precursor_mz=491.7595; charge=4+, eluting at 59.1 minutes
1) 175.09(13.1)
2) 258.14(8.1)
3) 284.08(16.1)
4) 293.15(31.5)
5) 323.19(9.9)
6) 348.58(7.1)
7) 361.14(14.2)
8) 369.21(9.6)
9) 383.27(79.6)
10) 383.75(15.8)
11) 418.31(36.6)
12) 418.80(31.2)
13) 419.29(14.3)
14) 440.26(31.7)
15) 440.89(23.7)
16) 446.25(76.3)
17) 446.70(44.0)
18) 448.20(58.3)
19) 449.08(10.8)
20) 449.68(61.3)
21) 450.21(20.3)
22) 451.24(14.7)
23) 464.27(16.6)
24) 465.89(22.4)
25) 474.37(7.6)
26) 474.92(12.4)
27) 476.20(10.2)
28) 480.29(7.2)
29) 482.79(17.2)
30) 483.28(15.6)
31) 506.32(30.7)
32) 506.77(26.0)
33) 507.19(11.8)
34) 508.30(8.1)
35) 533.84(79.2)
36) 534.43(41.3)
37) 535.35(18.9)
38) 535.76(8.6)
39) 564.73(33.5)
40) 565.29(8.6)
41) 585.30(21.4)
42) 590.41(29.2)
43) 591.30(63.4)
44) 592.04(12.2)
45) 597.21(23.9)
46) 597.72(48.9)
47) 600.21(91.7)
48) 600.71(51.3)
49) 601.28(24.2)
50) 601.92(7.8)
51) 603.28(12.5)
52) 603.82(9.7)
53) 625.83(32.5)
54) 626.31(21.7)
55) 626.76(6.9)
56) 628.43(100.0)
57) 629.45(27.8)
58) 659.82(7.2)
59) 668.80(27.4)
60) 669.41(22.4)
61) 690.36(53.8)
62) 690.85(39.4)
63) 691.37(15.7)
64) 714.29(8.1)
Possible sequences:
  [+304.2071]-LPLHADDLAEHSADR [near certain]
Modified residues: a TMTpro tag on the N-terminus; Mass error: +0.3 ppm; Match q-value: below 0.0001; Source protein: AAA ATPase forming ring-shaped complexes (arc, A0A291Q4L0); Position in protein: 435-449; Taxon: Streptomyces formicae
Interpreted peaks: y1 at 175.09, y3 at 361.14, y4 at 448.20, y5 at 585.30, y6 at 714.29, y8(2+) at 449.68, y10(2+) at 564.73, y11(2+) at 600.21, y12(2+) at 668.80, b1 at 418.31, b3 at 628.43, b4(2+) at 383.27, b5(2+) at 418.80, b7(2+) at 533.84, b8(2+) at 590.41, b9(2+) at 625.83, b10(2+) at 690.36, y12-H2O(2+) at 659.82, y4 iso1 at 449.08, b3 iso1 at 629.45

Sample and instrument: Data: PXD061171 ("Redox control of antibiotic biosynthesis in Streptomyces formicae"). The material is from Streptomyces formicae. Proteolysis was carried out with trypsin. Fragmentation was carried out by CID, with Orbitrap Eclipse as the instrument. Fragment m/z values are accurate only to about 0.5.